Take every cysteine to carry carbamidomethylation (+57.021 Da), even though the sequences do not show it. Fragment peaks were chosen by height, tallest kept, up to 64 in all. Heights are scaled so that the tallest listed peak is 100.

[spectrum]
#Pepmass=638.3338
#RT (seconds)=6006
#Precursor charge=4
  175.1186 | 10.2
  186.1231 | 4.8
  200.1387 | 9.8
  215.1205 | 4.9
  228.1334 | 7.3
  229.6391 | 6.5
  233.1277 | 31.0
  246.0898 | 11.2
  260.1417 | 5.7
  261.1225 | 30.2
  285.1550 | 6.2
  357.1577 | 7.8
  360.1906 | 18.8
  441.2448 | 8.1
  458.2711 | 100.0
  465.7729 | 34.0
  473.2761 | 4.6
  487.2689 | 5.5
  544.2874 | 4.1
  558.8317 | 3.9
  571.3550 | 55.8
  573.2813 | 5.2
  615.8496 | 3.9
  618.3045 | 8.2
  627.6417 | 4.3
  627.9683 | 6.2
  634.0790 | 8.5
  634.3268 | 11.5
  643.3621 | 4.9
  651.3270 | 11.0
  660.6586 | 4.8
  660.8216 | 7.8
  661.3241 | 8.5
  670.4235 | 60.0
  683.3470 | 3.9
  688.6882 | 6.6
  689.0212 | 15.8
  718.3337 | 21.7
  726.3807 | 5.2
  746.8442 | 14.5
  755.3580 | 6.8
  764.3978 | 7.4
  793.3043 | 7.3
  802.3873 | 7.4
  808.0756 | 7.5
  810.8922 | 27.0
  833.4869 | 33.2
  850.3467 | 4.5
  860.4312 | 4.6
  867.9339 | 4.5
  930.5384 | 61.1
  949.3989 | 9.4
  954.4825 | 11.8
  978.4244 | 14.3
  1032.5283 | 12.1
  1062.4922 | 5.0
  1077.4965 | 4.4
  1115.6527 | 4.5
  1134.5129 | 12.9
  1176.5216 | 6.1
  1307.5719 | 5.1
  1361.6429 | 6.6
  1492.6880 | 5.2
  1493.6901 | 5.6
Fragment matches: 175.12 = y1, 186.12 = internal-GK, 200.14 = internal-NL-CO, 228.13 = internal-NL, 229.64 = y4^2+, 233.13 = internal-PY-CO, 246.09 = internal-MN, 260.14 = b2, 261.12 = internal-PY, 285.16 = internal-NLG, 357.16 = b3-NH3, 360.19 = internal-PYV, 441.24 = y4-NH3, 458.27 = y4, 465.77 = y8^2+, 473.28 = internal-PYVL, 487.27 = b4, 544.29 = b5, 571.36 = y5, 573.28 = b16^3+, 615.85 = y11^2+, 627.64 = b17^3+, 634.08 = precursor-NH3^4+, 634.33 = precursor-NH3^4+ isotope, 643.36 = b6, 660.66 = b18^3+, 660.82 = b12^2+, 661.32 = b12^2+ isotope, 670.42 = y6, 683.35 = b7-NH3, 688.69 = y19^3+, 689.02 = y19^3+ isotope, 718.33 = b13^2+, 726.38 = y20^3+, 746.84 = b14^2+, 764.40 = y21^3+, 808.08 = y22^3+, 810.89 = b15^2+, 833.49 = y7, 930.54 = y8, 954.48 = y17^2+, 1032.53 = y19^2+, 1115.65 = y10, 1492.69 = b14, 1493.69 = b14 isotope
Proposed peptide: KMNLGVGAYRDDN(+0.98)GKPYVLPSVR - 98%
Modified residues: deamidation on N13
Calculated monoisotopic mass: 2549.3060 Da
Precursor mass error: +0.0 ppm
Backbone bonds with an ion: 15 of 22
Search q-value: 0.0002
Neutral mass: 2549.306 Da
Order taken from the database: G7-D12, P20-V22

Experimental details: Species listed for the study: Homo sapiens and Mus musculus. The proteins had been digested by trypsin. Mass spectrometer used: Q Exactive.